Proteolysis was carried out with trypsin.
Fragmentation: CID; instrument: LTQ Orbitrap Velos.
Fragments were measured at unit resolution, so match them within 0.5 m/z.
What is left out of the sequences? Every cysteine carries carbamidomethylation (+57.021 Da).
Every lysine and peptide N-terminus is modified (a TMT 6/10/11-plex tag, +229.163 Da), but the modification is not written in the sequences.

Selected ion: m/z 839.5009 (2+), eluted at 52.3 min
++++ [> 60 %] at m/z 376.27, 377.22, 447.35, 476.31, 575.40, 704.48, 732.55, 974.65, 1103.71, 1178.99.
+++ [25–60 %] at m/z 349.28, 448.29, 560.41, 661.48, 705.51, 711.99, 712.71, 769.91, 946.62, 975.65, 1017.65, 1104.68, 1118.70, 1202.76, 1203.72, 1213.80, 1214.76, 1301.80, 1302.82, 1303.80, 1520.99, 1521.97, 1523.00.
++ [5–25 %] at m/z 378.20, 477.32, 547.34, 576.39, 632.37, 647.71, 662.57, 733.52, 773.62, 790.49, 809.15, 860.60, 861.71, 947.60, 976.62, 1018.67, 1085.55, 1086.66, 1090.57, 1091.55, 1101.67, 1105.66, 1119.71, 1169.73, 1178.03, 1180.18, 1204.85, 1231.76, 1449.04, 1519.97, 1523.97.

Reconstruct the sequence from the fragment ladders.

Taking the precursor at m/z 839.5009 with its charge of 2+, we get a neutral mass of 1676.987 Da.

The y ladder begins at 19.018 (water plus a proton) and is read from the C-terminus:
y1 376.27: +357.25 = K(+229.16)
y2 447.35: +71.08 = A
y3 560.41: +113.06 = L/I
y4 661.48: +101.07 = T
y5 732.55: +71.07 = A
y6 860.60: +128.05 = Q
y7 974.65: +114.05 = N
y8 1103.71: +129.06 = E
y9 1202.76: +99.05 = V
y10 1301.80: +99.04 = V
What remains between the final y ion and the whole peptide (MH+)? 376.19 = F with the terminal +229.16

The b ladder begins at 1.007 (a proton) and is read from the N-terminus:
b1 377.22: +376.21 = F with the terminal +229.16
b2 476.31: +99.09 = V
b3 575.40: +99.09 = V
b4 704.48: +129.08 = E
b6 946.62: +242.14 = tentatively E + L/I, or N + Q, order unknown
b7 1017.65: +71.03 = A
b8 1118.70: +101.05 = T
b9 1231.76: +113.06 = L/I
b10 1302.82: +71.06 = A
Whole peptide (MH+, less water) minus the last b ion: 357.16 = K(+229.16)

The matched peptide reads FVVENQATIAK and has a calculated mass of 1676.987 Da. The masses do not tell L from I, so that choice is not read from the ladders.

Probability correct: 0.99
Fragment assignments: 349.28 (a1), 376.27 (y1), 377.22 (b1), 378.20 (b1 iso1), 447.35 (y2), 476.31 (b2), 477.32 (b2 iso1), 547.34 (a3), 560.41 (y3), 575.40 (b3), 576.39 (b3 iso1), 661.48 (y4), 662.57 (y4 iso1), 704.48 (b4), 705.51 (b4 iso1), 732.55 (y5), 733.52 (y5 iso1), 790.49 (a5), 860.60 (y6), 946.62 (b6), 947.60 (b6 iso1), 974.65 (y7), 975.65 (y7 iso1), 1017.65 (b7), 1018.67 (b7 iso1), 1101.67 (b8-NH3), 1103.71 (y8), 1104.68 (y8 iso1), 1118.70 (b8), 1119.71 (b8 iso1), 1202.76 (y9), 1203.72 (y9 iso1), 1231.76 (b9), 1301.80 (y10), 1302.82 (b10), 1303.80 (b10 iso1)